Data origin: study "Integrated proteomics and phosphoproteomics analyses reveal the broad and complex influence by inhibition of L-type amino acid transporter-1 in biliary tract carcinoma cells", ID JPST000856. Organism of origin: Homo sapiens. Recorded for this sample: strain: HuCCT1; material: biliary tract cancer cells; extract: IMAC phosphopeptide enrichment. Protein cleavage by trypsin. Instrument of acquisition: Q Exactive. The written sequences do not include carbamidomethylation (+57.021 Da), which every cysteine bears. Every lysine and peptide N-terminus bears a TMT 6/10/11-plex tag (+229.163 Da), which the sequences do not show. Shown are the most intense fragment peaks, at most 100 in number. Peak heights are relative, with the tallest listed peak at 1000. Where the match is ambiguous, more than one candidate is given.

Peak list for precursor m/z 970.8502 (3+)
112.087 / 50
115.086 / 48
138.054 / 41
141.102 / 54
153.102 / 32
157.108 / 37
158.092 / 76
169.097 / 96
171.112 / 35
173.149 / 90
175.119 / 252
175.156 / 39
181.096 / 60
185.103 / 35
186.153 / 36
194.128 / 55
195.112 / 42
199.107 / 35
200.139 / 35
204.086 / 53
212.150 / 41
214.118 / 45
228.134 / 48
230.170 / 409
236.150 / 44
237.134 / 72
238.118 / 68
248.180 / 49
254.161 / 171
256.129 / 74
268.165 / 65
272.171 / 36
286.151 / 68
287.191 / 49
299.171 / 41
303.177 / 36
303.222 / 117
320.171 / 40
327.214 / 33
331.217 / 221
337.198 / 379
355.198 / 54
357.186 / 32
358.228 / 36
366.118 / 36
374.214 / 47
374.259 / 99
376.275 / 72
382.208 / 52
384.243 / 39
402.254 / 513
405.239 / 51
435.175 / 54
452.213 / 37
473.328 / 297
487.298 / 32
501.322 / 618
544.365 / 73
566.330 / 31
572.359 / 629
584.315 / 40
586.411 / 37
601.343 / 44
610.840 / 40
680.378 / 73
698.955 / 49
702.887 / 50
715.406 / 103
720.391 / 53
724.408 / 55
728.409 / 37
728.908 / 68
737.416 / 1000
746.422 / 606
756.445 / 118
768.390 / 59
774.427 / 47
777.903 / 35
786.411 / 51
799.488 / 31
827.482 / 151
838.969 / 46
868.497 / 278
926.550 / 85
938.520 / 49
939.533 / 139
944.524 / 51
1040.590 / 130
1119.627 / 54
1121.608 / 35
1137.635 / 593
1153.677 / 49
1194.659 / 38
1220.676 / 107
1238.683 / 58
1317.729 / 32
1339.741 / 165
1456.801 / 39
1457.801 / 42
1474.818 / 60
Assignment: TAVAPSAVNLADPRT[Phospho]PTAPAVNLAGAR
Estimated probability: 95%
Not ruled out: none
Modifications: phosphorylation on T15; Theoretical neutral mass: 2909.5327 Da; Error: -1.4 ppm; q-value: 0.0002; Protein: Serine/arginine repetitive matrix protein 2 (SRRM2, Q9UQ35); Location: 2275-2301; Taxon: Homo sapiens; Residues the ladder does not order: P5-S6, A11-D12, P13-T15, P16-T17, P19-V21, G25-A26
Annotated peaks: {"Imm-R-NH3": 112.087, "int(AP-CO)": 141.102, "y1-H2O": 157.108, "y1-NH3": 158.092, "int(AP)": 169.097, "int(AV)": 171.112, "y1": 175.119, "int(PT-H2O)": 181.096, "int(PT)": 199.107, "int(NL-CO)": 200.139, "int(VN)": 214.118, "int(NL)": 228.134, "tag ion": 230.170, "int(APS-H2O)": 238.118, "int(PR)": 254.161, "int(APS)": 256.129, "int(VAP)": 268.165, "y3-NH3": 286.151, "int(NLA)": 299.171, "y3": 303.177, "a1": 303.222, "b1": 331.217, "int(VAPS)": 355.198, "y4-NH3": 357.186, "y4": 374.214, "a2": 374.259, "int(PAVN)": 382.208, "b2-H2O": 384.243, "b2": 402.254, "int(PRT[Phospho])": 435.175, "a3": 473.328, "y5": 487.298, "b3": 501.322, "a4": 544.365, "int(PAVNLA)": 566.330, "b4": 572.359, "y6-NH3": 584.315, "y6": 601.343, "y13-H3PO4^2+": 610.840, "y15-H3PO4^2+": 737.416, "b6": 756.445, "y15^2+": 786.411, "a7": 799.488, "b7": 827.482, "y9": 868.497, "b8": 926.550, "y10": 939.533, "b9": 1040.590, "y12-H2O": 1119.627, "y12": 1137.635, "b10": 1153.677, "y13-H3PO4": 1220.676, "b12": 1339.741}